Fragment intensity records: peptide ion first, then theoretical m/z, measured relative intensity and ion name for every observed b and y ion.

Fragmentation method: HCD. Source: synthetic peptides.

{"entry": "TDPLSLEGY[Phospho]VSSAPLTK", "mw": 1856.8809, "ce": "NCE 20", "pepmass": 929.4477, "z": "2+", "peaks": {"821.4104": [100.0, "y15^2"], "1102.5181": [29.0, "y10"], "458.2973": [23.0, "y4"], "756.3774": [21.0, "b7"], "1231.5607": [16.0, "y11"], "627.3348": [13.0, "b6"], "1431.6768": [13.0, "y13"], "427.2187": [9.0, "b4"], "802.4669": [9.0, "y8"], "1400.5981": [9.0, "b13"], "529.3344": [8.0, "y5"], "703.3985": [8.0, "y7"], "1155.4969": [8.0, "b10"], "1344.6447": [8.0, "y12"], "514.2507": [7.0, "b5"], "616.3665": [6.0, "y6"], "1056.4286": [6.0, "b9"], "1045.4966": [5.0, "y9"], "1242.5289": [4.0, "b11"], "248.1605": [3.0, "y2"], "314.1347": [3.0, "b3"], "813.3989": [3.0, "b8"], "1329.5610": [2.0, "b12"], "147.1128": [1.0, "y1"], "716.3420": [1.0, "y13^2"]}}

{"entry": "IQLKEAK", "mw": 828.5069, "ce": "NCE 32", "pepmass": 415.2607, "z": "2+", "peaks": {"588.3715": [100.0, "y5"], "716.4301": [51.0, "y6"], "218.1499": [47.0, "y2"], "242.1499": [43.0, "b2"], "475.2875": [32.0, "y4"], "347.1925": [28.0, "y3"], "147.1128": [21.0, "y1"], "358.7187": [13.0, "y6^2"], "612.3715": [7.0, "b5"], "355.2340": [4.0, "b3"]}}

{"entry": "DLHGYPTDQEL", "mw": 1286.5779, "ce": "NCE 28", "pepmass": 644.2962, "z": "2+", "peaks": {"586.2620": [100.0, "b5"], "1027.4480": [42.0, "b9"], "899.3893": [40.0, "b8"], "423.1987": [32.0, "b4"], "132.1019": [24.0, "y1"], "366.1772": [20.0, "b3"], "450.1983": [20.0, "b8^2"], "784.3624": [20.0, "b7"], "578.7489": [19.0, "b10^2"], "514.2276": [17.0, "b9^2"], "1156.4906": [17.0, "b10"], "702.3304": [15.0, "y6"], "261.1445": [10.0, "y2"], "342.1610": [6.0, "b6^2"], "683.3148": [6.0, "b6"], "389.2031": [4.0, "y3"], "392.6848": [4.0, "b7^2"], "504.2300": [2.0, "y4"], "229.1183": [1.0, "b2"], "605.2777": [1.0, "y5"]}}

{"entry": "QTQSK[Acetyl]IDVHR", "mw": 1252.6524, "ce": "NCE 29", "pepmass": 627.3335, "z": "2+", "peaks": {"526.2732": [100.0, "y4"], "896.4948": [98.0, "y7"], "639.3573": [74.0, "y5"], "175.1190": [64.0, "y1"], "411.2463": [61.0, "y3"], "312.1779": [60.0, "y2"], "809.4628": [45.0, "y6"], "1024.5535": [44.0, "y8"], "448.7511": [18.0, "y7^2"], "563.3042": [17.0, "y9^2"], "1125.6011": [15.0, "y9"], "512.7803": [13.0, "y8^2"]}}

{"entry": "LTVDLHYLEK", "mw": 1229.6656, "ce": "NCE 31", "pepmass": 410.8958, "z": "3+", "peaks": {"917.4727": [100.0, "y7"], "552.3028": [86.0, "y4"], "689.3617": [76.0, "y5"], "147.1128": [54.0, "y1"], "345.1845": [49.0, "y5^2"], "459.2400": [44.0, "y7^2"], "389.2395": [33.0, "y3"], "802.4457": [33.0, "y6"], "276.1554": [31.0, "y2"], "401.7265": [30.0, "y6^2"], "215.1390": [29.0, "b2"], "508.7742": [27.0, "y8^2"], "559.2980": [8.0, "y9^2"], "842.4407": [7.0, "b7"], "1016.5411": [5.0, "y8"], "429.2344": [3.0, "b4"]}}